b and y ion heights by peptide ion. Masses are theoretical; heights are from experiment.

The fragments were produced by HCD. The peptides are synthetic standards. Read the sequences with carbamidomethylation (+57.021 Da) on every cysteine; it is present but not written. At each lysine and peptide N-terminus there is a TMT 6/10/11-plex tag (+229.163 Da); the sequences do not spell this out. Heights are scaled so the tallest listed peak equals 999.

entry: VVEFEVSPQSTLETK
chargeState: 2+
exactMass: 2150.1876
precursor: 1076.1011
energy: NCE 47
masses: [329.24, 376.28, 428.31, 477.32, 557.35, 606.37, 704.42, 719.45, 820.50, 833.46, 907.53, 932.53, 1019.56]
heights: [999, 180, 350, 140, 430, 50, 130, 20, 10, 160, 10, 20, 10]
assignment: ["b1", "y1", "b2", "y2", "b3", "y3", "b4", "y4", "y5", "b5", "y6", "b6", "b7"]

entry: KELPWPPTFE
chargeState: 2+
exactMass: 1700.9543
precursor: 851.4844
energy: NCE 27
masses: [295.13, 493.23, 556.85, 587.43, 590.28, 605.37, 653.90, 704.42, 716.47, 777.96, 829.55, 873.41, 926.61, 1112.69]
heights: [30, 50, 350, 20, 999, 220, 20, 180, 50, 100, 160, 40, 30, 470]
assignment: ["y2", "y4", "b5^2+", "b1", "y5", "b6^2+", "b7^2+", "b8^2+", "b2", "b9^2+", "b3", "y7", "b4", "b5"]

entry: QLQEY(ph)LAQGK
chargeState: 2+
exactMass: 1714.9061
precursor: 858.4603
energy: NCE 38
masses: [358.23, 376.28, 433.30, 471.31, 561.36, 599.37, 632.39, 728.41, 745.48, 971.44, 988.51, 1084.53, 1117.55, 1155.56, 1283.62, 1340.64, 1358.69]
heights: [999, 470, 569, 470, 330, 340, 400, 340, 190, 200, 70, 100, 50, 90, 50, 30, 90]
assignment: ["b1", "y1", "y2", "b2", "y3", "b3", "y4", "b4", "y5", "b5", "y6", "b6", "y7", "b7", "b8", "b9", "y9"]

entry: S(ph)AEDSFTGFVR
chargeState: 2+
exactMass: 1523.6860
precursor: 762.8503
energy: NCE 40
masses: [175.12, 274.19, 397.17, 421.26, 478.28, 579.32, 597.25, 712.28, 726.39, 799.31, 813.43, 928.45, 1057.49, 1104.44, 1128.53]
heights: [999, 90, 140, 50, 190, 150, 60, 60, 110, 60, 809, 190, 100, 50, 150]
assignment: ["y1", "y2", "b1", "y3", "y4", "y5", "b3", "b4", "y6", "b5", "y7", "y8", "y9", "b8", "y10"]

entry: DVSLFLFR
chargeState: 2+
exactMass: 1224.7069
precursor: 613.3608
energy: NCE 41
masses: [175.12, 322.19, 345.20, 435.27, 444.27, 531.30, 582.34, 644.38, 695.42, 782.46, 791.45, 881.52, 904.53]
heights: [869, 120, 490, 60, 210, 659, 70, 999, 80, 140, 869, 609, 180]
assignment: ["y1", "y2", "b1", "y3", "b2", "b3", "y4", "b4", "y5", "y6", "b5", "y7", "b6"]

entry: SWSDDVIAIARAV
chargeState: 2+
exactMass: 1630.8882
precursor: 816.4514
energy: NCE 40
masses: [317.20, 503.28, 590.31, 600.38, 705.34, 713.47, 722.39, 812.54, 820.37, 919.44, 927.56, 1032.52, 1042.59, 1103.56, 1129.62, 1315.70]
heights: [410, 150, 60, 70, 320, 180, 90, 599, 999, 719, 250, 220, 70, 260, 150, 110]
assignment: ["b1", "b2", "b3", "y6", "b4", "y7", "b11^2+", "y8", "b5", "b6", "y9", "b7", "y10", "b8", "y11", "y12"]

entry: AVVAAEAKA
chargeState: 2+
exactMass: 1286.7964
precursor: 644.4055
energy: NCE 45
masses: [301.21, 400.28, 447.31, 499.34, 518.35, 570.38, 641.42, 647.39, 718.43, 770.46, 789.47, 841.50, 888.54, 987.60]
heights: [999, 729, 220, 460, 190, 490, 340, 200, 210, 400, 190, 130, 190, 110]
assignment: ["b1", "b2", "y2", "b3", "y3", "b4", "b5", "y4", "y5", "b6", "y6", "b7", "y7", "y8"]

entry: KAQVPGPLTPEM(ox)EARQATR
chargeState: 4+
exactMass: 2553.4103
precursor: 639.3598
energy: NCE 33
masses: [175.12, 276.17, 294.22, 329.74, 351.70, 393.77, 416.23, 443.30, 475.26, 489.74, 491.83, 505.92, 520.34, 557.28, 568.86, 587.43, 602.79, 625.41, 653.31, 658.47, 675.93, 758.38, 760.42, 786.52, 786.89, 788.98, 794.11, 835.42, 884.95, 885.59, 984.50]
heights: [180, 20, 70, 60, 180, 919, 20, 999, 30, 60, 40, 30, 310, 100, 20, 20, 60, 180, 50, 10, 240, 60, 50, 90, 90, 70, 60, 420, 30, 150, 20]
assignment: ["y1", "y2", "b1^2+", "b2^2+", "y6^2+", "b3^2+", "y7^2+", "b4^2+", "y4", "y8^2+", "b5^2+", "y13^3+", "b6^2+", "y15^3+", "b7^2+", "b1", "y10^2+", "b8^2+", "y11^2+", "b2", "b9^2+", "y13^2+", "b17^3+", "b3", "y14^2+", "b11^2+", "b18^3+", "y15^2+", "y16^2+", "b4", "y18^2+"]

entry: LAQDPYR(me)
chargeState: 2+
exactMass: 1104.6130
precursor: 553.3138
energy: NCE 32
masses: [189.13, 343.25, 414.29, 449.25, 542.35, 657.38, 692.34, 754.43, 763.37, 917.49]
heights: [210, 70, 30, 999, 40, 909, 20, 10, 50, 70]
assignment: ["y1", "b1", "b2", "y3", "b3", "b4", "y5", "b5", "y6", "b6"]